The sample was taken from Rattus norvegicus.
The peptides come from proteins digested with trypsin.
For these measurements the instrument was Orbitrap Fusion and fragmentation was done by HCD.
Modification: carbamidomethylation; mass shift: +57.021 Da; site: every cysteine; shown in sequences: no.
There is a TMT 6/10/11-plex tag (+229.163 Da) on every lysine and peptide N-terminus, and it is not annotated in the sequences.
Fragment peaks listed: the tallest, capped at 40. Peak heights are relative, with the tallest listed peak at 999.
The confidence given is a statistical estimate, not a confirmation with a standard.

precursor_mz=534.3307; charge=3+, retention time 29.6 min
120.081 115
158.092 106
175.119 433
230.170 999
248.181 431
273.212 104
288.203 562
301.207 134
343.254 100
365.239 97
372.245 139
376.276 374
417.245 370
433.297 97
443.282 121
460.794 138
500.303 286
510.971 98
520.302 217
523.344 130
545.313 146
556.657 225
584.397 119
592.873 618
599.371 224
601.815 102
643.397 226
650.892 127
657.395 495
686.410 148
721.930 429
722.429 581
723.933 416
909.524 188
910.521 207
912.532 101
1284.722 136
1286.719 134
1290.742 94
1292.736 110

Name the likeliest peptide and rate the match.
AAAGVLKDELR (very strong)

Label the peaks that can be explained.
y1-NH3 158.092
y1 175.119
tag ion 230.170
a1 273.212
y2 288.203
b1 301.207
b2 372.245
y3 417.245
b3 443.282
b4 500.303
b8++ 592.873
b5 599.371
y10++ 650.892
b9++ 657.395